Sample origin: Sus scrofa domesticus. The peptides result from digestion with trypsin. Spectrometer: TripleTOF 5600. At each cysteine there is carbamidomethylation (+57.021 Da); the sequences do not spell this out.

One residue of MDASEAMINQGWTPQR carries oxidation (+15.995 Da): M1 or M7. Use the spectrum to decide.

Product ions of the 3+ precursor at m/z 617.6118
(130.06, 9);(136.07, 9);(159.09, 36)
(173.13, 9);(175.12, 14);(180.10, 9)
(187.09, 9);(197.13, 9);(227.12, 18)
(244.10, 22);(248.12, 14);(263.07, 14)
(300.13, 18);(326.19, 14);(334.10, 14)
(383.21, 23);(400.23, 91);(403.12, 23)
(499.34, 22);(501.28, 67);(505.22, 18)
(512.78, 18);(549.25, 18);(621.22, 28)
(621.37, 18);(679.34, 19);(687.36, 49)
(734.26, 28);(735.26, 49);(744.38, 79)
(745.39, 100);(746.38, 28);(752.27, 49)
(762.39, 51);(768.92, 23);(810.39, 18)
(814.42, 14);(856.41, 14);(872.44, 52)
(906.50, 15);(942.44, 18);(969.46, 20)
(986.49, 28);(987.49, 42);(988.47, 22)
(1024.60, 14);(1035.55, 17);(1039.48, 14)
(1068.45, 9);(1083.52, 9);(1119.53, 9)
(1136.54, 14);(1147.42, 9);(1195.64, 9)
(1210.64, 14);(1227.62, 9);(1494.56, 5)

Judged by b2 at 263.07, b3 at 334.10 and b6 at 621.22, the fit is to M1 and not to M7. The site is M1, that is, M(+15.99)DASEAMINQGWTPQR.

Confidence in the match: 0.99
Peaks accounted for:
159.09,imm(W)
175.12,y1
263.07,b2
334.10,b3
383.21,y3-NH3
400.23,y3
403.12,b4-H2O
501.28,y4
621.22,b6
687.36,y5
734.26,b7-H2O
744.38,y6
752.27,b7
872.44,y7
969.46,y8-NH3
986.49,y8